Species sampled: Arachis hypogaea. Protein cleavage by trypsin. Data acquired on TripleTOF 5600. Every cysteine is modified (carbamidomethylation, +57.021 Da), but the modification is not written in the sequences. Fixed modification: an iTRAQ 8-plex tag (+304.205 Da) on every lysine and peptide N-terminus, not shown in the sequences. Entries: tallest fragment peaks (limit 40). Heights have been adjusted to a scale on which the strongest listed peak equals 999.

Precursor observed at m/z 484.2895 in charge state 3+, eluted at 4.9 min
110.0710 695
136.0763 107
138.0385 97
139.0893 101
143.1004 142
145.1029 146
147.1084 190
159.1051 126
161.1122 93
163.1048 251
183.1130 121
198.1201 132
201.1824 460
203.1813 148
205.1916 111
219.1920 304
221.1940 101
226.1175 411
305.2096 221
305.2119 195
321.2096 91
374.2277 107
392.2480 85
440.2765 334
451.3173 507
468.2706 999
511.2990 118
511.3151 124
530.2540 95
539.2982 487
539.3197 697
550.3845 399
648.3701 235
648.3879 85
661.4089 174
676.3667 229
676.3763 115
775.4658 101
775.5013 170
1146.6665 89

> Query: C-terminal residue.
K, that is, lysine.

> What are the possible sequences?
YAHPQVK
Assignment confidence: 0.99

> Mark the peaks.
110.0710 is Imm-H, 136.0763 is Imm-Y, 198.1201 is internal PQ-28, 226.1175 is internal PQ, 305.2119 is cleaved tag, 440.2765 is a1, 451.3173 is y1, 468.2706 is b1, 511.3151 is a2, 539.3197 is b2, 550.3845 is y2, 648.3701 is a3, 661.4089 is y3-17, 676.3763 is b3, 775.5013 is y4

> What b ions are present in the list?
b1, b2 and b3.

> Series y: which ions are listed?
y1, y2 and y4.

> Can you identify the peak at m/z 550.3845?
That's y2 at m/z 550.3845, in other words the last 2 residues (VK), charge 1+.